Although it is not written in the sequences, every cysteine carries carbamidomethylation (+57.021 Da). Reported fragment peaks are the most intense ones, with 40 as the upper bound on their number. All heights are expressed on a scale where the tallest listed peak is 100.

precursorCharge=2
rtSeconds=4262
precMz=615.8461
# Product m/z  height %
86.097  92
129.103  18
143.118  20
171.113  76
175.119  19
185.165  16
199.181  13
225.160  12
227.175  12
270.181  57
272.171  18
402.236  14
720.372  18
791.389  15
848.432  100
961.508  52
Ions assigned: 86.097: imm. L/I; 143.118: a2; 171.113: b2; 175.119: y1; 270.181: b3; 272.171: y2; 720.372: y6; 848.432: y8; 961.508: y9
Best candidate: VAVIGAFATEPR
Match probability: 0.99
Molecular formula: C56H91N15O16; Monoisotopic mass: 1229.6768 Da; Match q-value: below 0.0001; Precursor neutral mass: 1229.678 Da

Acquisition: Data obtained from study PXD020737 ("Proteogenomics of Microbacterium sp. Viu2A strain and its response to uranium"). The sample derives from Microbacterium sp. Proteins separated briefly by SDS-PAGE, excised as polyacrylamide bands, trypsin-digested; peptides analysed by nanoLC-MS/MS on a Q Exactive HF with a 180-min gradient. Sample details: strain: Viu2A. The digest was prepared with trypsin. Which instrument? Q Exactive HF.